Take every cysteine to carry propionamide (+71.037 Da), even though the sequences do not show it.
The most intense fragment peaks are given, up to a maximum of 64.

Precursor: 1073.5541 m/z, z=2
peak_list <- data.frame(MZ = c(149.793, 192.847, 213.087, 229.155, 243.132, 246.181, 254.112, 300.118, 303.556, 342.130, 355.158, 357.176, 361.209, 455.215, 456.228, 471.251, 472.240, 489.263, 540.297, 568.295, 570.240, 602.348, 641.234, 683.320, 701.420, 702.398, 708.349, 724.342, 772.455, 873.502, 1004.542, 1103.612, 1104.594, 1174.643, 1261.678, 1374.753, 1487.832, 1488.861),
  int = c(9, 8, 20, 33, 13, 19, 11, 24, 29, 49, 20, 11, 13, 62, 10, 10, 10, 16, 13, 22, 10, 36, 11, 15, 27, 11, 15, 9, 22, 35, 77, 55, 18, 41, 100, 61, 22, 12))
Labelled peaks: {"246.181": "y2", "361.209": "y3", "489.263": "y4", "602.348": "y5", "701.420": "y6", "772.455": "y7", "873.502": "y8", "1004.542": "y9", "1103.612": "y10", "1174.643": "y11", "1261.678": "y12", "1374.753": "y13", "1487.832": "y14", "229.155": "y2-NH3", "471.251": "y4-H2O", "472.240": "y4-NH3", "300.118": "b3-H2O", "641.234": "b6-H2O", "213.087": "int(PD)", "243.132": "int(EL)", "342.130": "int(PDE)", "357.176": "int(LQD)", "455.215": "int(PDEL)", "568.295": "int(PDELL)"}
Likeliest peptide: DTTPDELLSAVMTAVLQDVK (confidence 99%)
PTMs: none; Error: +2.9 ppm; Share of listed intensity explained: 81%; Bonds covered: 13 of 19; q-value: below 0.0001; Stretches of unproven order: D1-E6, V19-K20

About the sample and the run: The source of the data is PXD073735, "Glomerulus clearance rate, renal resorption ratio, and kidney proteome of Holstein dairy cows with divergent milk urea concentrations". Taxon: Bos taurus. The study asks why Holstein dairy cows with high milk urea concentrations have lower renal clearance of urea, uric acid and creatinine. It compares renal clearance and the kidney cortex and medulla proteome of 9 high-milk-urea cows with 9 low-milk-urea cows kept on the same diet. The sample: strain: German Holstein; material: kidney cortex and medulla; medium: total mixed ration, 15% crude protein. The enzyme used for digestion was trypsin. Tandem mass spectra were obtained on Q Exactive HF.